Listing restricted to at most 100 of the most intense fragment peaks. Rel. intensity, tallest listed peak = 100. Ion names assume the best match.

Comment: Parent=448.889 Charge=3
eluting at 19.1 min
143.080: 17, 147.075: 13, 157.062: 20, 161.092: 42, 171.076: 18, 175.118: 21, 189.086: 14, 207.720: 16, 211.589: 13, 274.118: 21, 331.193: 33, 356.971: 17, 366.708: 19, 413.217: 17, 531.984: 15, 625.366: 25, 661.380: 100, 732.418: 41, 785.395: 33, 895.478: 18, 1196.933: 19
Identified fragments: y1 +R (175.12) | y5 (661.38) | y5²⁺ (331.19) | y6 +A (732.42) | y6²⁺ (366.71) | y7 +Y (895.48) | b2 +TS (189.09) | b2-H2O (171.08) | a2 (161.09)
Ranked matches:
1) TSSSSYAPNFKR (90%)
Modified residues: none; Chemical formula: C58H89N17O20; Intensity explained: 58%; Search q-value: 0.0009; Measured neutral mass: 1343.645 Da; Order not fixed by the main ion series: T1-S2, P8-K11

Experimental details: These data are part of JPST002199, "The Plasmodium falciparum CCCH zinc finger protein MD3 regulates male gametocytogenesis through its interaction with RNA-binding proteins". Sample details: organism: Plasmodium falciparum. Protease for the digest: trypsin. Frag. method: HCD.